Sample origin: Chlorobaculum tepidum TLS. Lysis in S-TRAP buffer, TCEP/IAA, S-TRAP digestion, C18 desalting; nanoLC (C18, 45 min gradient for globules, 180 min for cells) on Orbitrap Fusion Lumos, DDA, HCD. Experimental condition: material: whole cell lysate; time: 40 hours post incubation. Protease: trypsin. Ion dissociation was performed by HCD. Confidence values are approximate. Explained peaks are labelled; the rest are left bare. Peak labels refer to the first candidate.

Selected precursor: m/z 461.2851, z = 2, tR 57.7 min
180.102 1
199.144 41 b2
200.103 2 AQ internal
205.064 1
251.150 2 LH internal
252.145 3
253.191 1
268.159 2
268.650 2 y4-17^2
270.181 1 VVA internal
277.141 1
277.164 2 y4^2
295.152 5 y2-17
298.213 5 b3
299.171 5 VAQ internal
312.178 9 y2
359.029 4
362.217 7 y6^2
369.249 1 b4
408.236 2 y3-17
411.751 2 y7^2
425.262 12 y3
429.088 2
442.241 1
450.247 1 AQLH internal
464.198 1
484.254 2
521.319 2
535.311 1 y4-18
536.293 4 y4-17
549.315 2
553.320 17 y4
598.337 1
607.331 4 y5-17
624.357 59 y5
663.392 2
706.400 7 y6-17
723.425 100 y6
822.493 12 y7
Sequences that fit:
1. VVVAQLHR (near certain)
PTMs: none
Molecular formula: C41H72N14O10
Theoretical neutral mass: 920.5556 Da
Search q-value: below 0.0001
Species: Chlorobaculum tepidum
Residues the ladder does not order: H7-R8